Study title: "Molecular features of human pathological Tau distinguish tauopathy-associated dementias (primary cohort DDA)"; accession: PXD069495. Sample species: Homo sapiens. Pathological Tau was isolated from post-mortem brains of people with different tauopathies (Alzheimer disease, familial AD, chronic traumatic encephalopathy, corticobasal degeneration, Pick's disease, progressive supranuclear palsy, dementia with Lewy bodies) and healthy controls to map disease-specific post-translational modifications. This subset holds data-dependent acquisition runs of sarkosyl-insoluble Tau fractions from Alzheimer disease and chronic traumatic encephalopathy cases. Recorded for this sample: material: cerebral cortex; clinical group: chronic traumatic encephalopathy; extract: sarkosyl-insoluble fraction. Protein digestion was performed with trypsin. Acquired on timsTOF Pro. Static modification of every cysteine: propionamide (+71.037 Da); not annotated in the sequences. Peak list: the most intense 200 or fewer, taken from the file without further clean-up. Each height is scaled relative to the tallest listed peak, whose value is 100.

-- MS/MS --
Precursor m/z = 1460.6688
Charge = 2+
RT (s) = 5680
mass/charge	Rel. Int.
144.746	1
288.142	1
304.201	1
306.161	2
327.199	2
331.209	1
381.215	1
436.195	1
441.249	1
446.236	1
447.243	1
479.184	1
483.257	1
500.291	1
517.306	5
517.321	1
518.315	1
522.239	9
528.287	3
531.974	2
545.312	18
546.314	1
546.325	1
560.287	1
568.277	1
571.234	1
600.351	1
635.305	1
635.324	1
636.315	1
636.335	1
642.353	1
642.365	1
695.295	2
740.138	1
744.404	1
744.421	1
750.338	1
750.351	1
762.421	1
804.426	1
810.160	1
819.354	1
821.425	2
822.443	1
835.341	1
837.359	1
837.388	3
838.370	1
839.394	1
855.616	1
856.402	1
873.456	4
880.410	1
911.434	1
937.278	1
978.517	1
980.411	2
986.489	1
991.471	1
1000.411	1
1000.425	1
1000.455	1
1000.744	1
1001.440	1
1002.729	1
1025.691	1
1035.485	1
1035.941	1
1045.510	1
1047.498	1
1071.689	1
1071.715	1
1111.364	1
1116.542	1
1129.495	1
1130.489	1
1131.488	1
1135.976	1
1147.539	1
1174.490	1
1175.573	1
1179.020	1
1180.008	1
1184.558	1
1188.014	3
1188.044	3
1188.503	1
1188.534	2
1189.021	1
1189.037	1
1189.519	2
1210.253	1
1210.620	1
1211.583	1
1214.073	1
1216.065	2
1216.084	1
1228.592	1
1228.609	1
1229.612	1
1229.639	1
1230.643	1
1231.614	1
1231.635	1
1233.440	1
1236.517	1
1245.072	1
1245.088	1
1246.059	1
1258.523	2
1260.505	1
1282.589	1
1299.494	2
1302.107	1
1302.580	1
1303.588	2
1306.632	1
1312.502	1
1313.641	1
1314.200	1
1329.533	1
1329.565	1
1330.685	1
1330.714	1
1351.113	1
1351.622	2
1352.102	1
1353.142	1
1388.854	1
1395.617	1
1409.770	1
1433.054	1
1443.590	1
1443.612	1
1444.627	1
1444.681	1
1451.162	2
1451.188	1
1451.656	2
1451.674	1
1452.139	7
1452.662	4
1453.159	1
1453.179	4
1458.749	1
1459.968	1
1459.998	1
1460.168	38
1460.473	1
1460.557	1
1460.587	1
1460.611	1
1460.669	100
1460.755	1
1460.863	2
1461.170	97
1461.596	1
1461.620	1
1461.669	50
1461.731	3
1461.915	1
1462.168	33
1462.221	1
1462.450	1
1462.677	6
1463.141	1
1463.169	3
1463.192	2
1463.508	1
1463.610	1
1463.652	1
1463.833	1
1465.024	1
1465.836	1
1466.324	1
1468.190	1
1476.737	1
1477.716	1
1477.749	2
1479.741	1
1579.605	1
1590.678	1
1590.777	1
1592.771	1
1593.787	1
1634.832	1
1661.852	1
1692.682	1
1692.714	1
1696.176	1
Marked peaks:
* 306.161 = y2
* 517.321 = a5
* 522.239 = y4
* 528.287 = b5-NH3
* 545.312 = b5
* 546.314 = b5 13C
* 635.324 = y5
* 642.365 = b6
* 750.351 = y6
* 837.359 = y14-H2O++
* 837.388 = y7
* 1000.455 = y8
* 1116.542 = b10
* 1129.495 = y9
* 1130.489 = y9 13C
* 1131.488 = y19-NH3++
* 1180.008 = y20-NH3++
* 1211.583 = b11-H2O
* 1229.612 = b11
* 1245.072 = y21++
* 1258.523 = y10
* 1302.107 = y22++
* 1313.641 = b12-NH3
* 1329.565 = y11
* 1330.685 = b12
* 1351.622 = y23++
* 1443.612 = y12
* 1444.627 = y12 13C
* 1452.139 = parent-NH3++
* 1460.669 = parent++
* 1461.170 = parent++ 13C
* 1461.669 = parent++ 13C2
* 1462.168 = parent++ 13C3
* 1477.749 = b13
* 1590.678 = y13
Candidate: AFVNLPTEN(+0.98)ELTFNAEEYSDISEMR
ID confidence: 55%
Next best: AFVNLPTENELTFNAEEYSDISEMR isolated at M+1, 30%
A deamidated peptide is hard to tell from a heavier isotope of the unmodified one.
From protein: Nck-associated protein 1 (NCKAP1, Q9Y2A7) | Taxon: Homo sapiens